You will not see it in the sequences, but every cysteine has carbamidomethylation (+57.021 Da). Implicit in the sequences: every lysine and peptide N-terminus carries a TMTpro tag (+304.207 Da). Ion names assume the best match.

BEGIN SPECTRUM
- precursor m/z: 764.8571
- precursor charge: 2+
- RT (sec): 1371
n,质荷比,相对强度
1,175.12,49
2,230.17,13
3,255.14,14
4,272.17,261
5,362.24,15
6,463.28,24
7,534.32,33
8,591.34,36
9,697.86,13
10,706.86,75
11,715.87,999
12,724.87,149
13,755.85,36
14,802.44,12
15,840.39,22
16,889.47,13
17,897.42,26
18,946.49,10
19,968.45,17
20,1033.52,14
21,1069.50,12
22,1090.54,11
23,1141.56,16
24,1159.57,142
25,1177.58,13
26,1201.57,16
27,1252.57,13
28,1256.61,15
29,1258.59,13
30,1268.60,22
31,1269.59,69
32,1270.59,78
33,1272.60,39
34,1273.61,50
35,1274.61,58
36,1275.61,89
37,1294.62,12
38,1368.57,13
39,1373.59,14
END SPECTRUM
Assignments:
175.12: y1 +R
272.17: y2 +P
362.24: b1 +G
463.28: b2 +T
534.32: b3 +A
591.34: b4 +G
802.44: b7 +PGG
889.47: b8 +S
946.49: b9 +G
1033.52: b10 +S
1090.54: b11 +G
255.14: y2-NH3
840.39: y10-H3PO4
897.42: y11-H3PO4
968.45: y12-H3PO4
1069.50: y13-H3PO4
1159.57: b12-H3PO4
1256.61: b13-H3PO4
715.87: prec-H3PO4^2
755.85: prec-H2O^2
Leading candidate: GTAGPGGSGSGS(+79.97)PR, probability 99%
Modifications: phosphorylation on S12
Elemental formula: C52[13C]7H99N18[15N]2O25P
Monoisotopic mass: 1527.7003 Da
Cleavages seen: 11 of 13
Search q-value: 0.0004
Protein match: Isoform 2 of Putative uncharacterized protein IRX2-DT (IRX2-DT, Q86SI9-2)
Position in protein: 137-150
Taxon: Homo sapiens
Neutral mass: 1527.700 Da
Order not shown by the fragments: P5-G7

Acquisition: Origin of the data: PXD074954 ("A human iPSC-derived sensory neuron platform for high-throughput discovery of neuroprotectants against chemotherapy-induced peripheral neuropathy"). Material from Homo sapiens was analysed. The sample: run type: fraction series; extract: Fe-NTA phosphopeptide enrichment; fraction: 21. Digestion enzyme: trypsin. The spectra come from Orbitrap Ascend, and fragmentation was by HCD.